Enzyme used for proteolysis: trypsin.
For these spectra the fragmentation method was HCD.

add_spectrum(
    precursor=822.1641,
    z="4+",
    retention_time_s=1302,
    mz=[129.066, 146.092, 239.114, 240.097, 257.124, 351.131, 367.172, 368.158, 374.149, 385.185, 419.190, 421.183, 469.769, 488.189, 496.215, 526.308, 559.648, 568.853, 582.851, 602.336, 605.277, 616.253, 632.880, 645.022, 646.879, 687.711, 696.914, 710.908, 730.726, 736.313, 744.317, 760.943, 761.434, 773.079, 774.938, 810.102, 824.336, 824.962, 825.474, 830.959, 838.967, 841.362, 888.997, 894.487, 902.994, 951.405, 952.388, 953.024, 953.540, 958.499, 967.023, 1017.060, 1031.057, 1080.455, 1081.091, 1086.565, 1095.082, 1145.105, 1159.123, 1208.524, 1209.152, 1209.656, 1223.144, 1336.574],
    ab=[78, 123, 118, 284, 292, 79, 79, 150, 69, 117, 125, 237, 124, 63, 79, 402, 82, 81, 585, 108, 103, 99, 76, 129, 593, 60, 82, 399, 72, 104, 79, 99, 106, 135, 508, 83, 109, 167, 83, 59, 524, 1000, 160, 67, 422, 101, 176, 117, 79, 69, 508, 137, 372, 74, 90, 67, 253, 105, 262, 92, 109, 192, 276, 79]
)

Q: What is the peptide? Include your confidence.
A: {"RRQQQQLLIQQQQQQQQQQPQQNHMS": 0.99}

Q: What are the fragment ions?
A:
| m/z | ion |
|---|---|
| 374.149 | y3+ |
| 488.189 | y4+ |
| 616.253 | y5+ |
| 744.317 | y6+ |
| 841.362 | y7+ |
| 421.183 | y7++ |
| 469.769 | b7++ |
| 526.308 | b8++ |
| 582.851 | b9++ |
| 646.879 | b10++ |
| 710.908 | b11++ |
| 774.938 | b12++ |
| 838.967 | b13++ |
| 559.648 | b13+++ |
| 902.994 | b14++ |
| 602.336 | b14+++ |
| 967.023 | b15++ |
| 645.022 | b15+++ |
| 1031.057 | b16++ |
| 687.711 | b16+++ |
| 1095.082 | b17++ |
| 1159.123 | b18++ |
| 773.079 | b18+++ |
| 1223.144 | b19++ |
| 824.336 | y7-NH3+ |
| 951.405 | y8-H2O+ |
| 952.388 | y8-NH3+ |
| 1080.455 | y9-NH3+ |
| 1208.524 | y10-NH3+ |
| 1336.574 | y11-NH3+ |
| 894.487 | b14-NH3++ |
| 958.499 | b15-NH3++ |
| 1086.565 | b17-NH3++ |
| 257.124 | internal QQ |
| 385.185 | internal QQQ |
| 605.277 | internal PQQNH |

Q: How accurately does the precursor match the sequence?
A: Calculated m/z: 822.1646; error: -0.6 ppm.

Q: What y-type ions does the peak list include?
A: y3, y4, y5, y6 and y7.

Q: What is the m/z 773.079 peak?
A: For m/z 773.079, the assignment is b18+++: the first 18 residues (RRQQQQLLIQQQQQQQQQ), charge 3+.